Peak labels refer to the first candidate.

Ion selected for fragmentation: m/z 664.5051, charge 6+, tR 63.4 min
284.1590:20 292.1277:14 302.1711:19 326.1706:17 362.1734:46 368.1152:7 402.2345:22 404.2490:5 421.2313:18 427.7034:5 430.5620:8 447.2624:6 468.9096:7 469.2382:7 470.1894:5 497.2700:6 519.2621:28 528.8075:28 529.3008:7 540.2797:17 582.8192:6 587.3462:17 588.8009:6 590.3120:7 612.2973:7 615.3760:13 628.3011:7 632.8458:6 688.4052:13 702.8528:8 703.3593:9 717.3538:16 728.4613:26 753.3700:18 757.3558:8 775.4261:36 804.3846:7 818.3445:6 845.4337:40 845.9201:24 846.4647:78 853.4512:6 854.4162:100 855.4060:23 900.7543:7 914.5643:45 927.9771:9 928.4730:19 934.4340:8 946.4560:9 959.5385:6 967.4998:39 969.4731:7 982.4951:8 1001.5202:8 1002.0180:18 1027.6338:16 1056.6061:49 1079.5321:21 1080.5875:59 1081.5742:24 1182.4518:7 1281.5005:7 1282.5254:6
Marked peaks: 402.2345 y4+ | 587.3462 y6+ | 688.4052 y7+ | 775.4261 y8+ | 846.4647 y9+ | 959.5385 y10+ | 1056.6061 y11+ | 528.8075 y11++ | 927.9771 y18++ | 1001.5202 y19++ | 470.1894 b4+ | 854.4162 b7+ | 427.7034 b7++ | 1079.5321 b9+ | 540.2797 b9++ | 588.8009 b10++ | 430.5620 b11+++ | 702.8528 b12++ | 468.9096 b12+++ | 845.4337 b15++ | 934.4340 b8-NH3+ | 292.1277 internal YQ | 326.1706 internal VEP | 703.3593 b12++ M+1 | 928.4730 y18++ M+1 | 1002.0180 y19++ M+1
Assignment: PENERVEPKPIDIGDYQFGFHDDVKPIASTGKGPTK, 90%
Precursor mass error: -1.0 ppm
Matched intensity: 49%
From protein: Fe-S cluster assembly protein SufB (sufB, A0AAX1K1K6)
Location: 2-37
Neutral mass: 3980.987 Da

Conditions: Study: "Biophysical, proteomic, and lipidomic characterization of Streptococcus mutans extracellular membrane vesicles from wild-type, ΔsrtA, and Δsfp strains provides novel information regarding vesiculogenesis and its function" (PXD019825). Origin (species): Streptococcus mutans serotype C. Sample details: material: cytoplasmic membrane; medium: Terleckyj defined medium; genotype: srtA deletion. For digestion, trypsin was used. Run on Q Exactive HF.